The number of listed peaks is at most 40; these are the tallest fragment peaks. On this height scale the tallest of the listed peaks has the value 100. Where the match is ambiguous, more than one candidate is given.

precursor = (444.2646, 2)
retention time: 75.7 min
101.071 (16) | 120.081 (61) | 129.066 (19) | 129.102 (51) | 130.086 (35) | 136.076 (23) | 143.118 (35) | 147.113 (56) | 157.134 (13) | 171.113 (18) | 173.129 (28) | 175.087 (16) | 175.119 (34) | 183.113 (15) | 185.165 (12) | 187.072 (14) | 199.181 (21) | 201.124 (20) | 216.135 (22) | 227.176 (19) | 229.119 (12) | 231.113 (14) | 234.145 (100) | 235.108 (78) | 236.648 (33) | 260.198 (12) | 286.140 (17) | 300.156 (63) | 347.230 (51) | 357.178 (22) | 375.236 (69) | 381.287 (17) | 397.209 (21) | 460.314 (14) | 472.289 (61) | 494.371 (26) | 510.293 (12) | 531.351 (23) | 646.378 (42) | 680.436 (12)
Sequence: AGLDAILSK
Confidence: near certain
Close rivals: none
Chemical formula: C39H70N10O13
Theoretical neutral mass: 886.5124 Da
Precursor mass error: +2.5 ppm
Intensity explained: 43%
Cleavages seen: 7 of 8
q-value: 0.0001
Taxon: Fusobacterium nucleatum
Observed mass: 886.515 Da
Peak labels: a(2) (101.071); b(2) (129.066); y(1)-H2O (129.102); y(1)-NH3 (130.086); y(1) (147.113); y(2)-H2O (216.135); y(2) (234.145); int. GLD (286.140); int. LDA (300.156); y(3) (347.230); b(4) (357.178); y(4) (460.314); y(5) (531.351); y(6) (646.378)

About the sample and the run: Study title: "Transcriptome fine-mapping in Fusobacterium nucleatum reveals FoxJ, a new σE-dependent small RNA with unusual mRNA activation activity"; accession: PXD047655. The material is from Fusobacterium nucleatum subsp. nucleatum ATCC 23726. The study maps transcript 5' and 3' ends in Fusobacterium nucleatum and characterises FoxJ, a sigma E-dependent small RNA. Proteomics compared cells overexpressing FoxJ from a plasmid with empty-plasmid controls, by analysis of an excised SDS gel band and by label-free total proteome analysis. Proteolytic enzyme: trypsin. Fragment spectra were generated by HCD and measured on Orbitrap Fusion.